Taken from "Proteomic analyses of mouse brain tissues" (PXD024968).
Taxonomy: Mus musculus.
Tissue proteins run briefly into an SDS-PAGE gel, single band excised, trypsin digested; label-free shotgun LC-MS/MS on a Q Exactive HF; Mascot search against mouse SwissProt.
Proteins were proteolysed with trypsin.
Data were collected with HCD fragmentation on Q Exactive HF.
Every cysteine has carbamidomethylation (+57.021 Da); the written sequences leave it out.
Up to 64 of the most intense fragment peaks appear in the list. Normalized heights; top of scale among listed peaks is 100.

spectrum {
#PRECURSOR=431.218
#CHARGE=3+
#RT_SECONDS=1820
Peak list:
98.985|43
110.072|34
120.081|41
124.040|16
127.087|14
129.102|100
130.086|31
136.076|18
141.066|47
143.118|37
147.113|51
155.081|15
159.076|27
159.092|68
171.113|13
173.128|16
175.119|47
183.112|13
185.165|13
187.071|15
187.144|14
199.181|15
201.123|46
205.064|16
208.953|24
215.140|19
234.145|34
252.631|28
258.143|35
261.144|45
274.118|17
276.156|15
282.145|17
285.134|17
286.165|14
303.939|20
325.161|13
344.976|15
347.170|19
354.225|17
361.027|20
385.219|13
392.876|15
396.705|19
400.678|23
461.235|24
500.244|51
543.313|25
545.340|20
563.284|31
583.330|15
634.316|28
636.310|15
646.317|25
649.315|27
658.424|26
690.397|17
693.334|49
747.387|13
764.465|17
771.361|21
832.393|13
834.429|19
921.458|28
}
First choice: DLRDVGDW(diox)RK
Confidence: 90%
Intensity explained: 35%; Backbone bonds with an ion: 7 of 9; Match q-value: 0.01; Protein: Troponin I, fast skeletal muscle (Tnni2, P13412); Order not shown by the fragments: L2-R3, W8-R9
Identified fragments: y1-H2O at 129.102, imm(W) at 159.092, y1 at 147.113, b4 at 500.244, y5 at 693.334, a2 at 201.123, y3^2 at 261.144, y1-NH3 at 130.086, y3-NH3^2 at 252.631, b7 at 771.361, y5^2 at 347.170, y6^2 at 396.705, y9^3 at 392.876, y4 at 636.310, b3 at 385.219